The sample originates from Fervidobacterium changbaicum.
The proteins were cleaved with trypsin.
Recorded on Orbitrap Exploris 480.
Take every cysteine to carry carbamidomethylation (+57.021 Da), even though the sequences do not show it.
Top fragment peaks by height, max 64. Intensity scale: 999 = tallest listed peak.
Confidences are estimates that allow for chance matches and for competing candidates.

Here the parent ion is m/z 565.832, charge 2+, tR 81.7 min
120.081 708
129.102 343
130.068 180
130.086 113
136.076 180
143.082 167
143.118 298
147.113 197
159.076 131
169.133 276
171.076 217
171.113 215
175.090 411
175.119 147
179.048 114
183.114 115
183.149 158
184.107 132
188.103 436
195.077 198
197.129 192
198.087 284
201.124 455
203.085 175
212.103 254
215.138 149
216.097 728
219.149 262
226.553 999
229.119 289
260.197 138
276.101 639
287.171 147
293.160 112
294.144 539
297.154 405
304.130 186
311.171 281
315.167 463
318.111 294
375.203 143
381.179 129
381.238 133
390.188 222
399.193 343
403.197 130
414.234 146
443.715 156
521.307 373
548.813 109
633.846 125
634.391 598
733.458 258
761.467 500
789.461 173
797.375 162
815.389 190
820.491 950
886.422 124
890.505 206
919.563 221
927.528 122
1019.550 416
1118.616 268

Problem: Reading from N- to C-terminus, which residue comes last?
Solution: Lysine [K].

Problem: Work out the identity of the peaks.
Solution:
ion	m/z
y1 +K	147.113
y2 +I	260.197
y5 +GGF	521.307
y6 +L	634.391
y7 +V	733.458
y8 +S	820.491
y9 +V	919.563
b2 +NP	212.103
b3 +V	311.171
y1-18	129.102
y1-17	130.086
b2-17	195.077
b3-18	293.160
b3-17	294.144
b4-17	381.179
a2	184.107
internal LGGF	375.203
F immonium	120.081

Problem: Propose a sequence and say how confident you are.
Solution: NPVSVLGGFIK, 99%

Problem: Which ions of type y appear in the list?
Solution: y1, y2, y5, y6, y7, y8 and y9.

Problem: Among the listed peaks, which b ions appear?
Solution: b2 and b3.